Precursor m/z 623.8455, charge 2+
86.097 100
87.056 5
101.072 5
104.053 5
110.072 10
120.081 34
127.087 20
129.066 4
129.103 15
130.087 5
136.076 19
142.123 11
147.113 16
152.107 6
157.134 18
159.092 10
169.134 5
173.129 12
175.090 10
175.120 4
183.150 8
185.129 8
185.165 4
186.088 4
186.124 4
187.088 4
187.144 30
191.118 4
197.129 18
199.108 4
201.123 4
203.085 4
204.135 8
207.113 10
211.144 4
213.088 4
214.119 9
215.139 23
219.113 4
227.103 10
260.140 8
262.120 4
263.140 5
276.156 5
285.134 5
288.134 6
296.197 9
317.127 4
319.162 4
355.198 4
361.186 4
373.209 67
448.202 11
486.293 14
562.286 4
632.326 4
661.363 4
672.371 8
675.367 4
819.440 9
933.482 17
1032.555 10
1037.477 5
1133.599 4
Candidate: LTVNFWLPEK
Confidence in the match: confident
Close rivals: none
Mods: none | Elemental formula: C61H91N13O15 | Protein's organism: Paracoccus denitrificans | Precursor neutral mass: 1245.676 Da
Ions assigned:
m/z 86.097: L/I immonium
m/z 87.056: N immonium
m/z 120.081: F immonium
m/z 129.103: y1-H2O
m/z 130.087: y1-NH3
m/z 147.113: y1
m/z 159.092: W immonium
m/z 173.129: internal-TV-CO
m/z 183.150: internal-LP-CO
m/z 186.124: internal-VN-CO
m/z 187.144: a2
m/z 197.129: b2-H2O
m/z 199.108: internal-PE-CO
m/z 201.123: internal-TV
m/z 211.144: internal-LP
m/z 214.119: internal-VN
m/z 215.139: b2
m/z 227.103: internal-PE
m/z 262.120: internal-NF
m/z 276.156: y2
m/z 296.197: b3-H2O
m/z 355.198: y3-H2O
m/z 361.186: internal-VNF
m/z 373.209: y3
m/z 448.202: internal-NFW
m/z 486.293: y4
m/z 672.371: y5
m/z 819.440: y6
m/z 933.482: y7
m/z 1032.555: y8
m/z 1133.599: y9

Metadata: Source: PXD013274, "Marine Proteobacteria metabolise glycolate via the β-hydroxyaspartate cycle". The sample is from Paracoccus denitrificans PD1222. Proteins were proteolysed with trypsin. Instrument for these spectra: Q Exactive.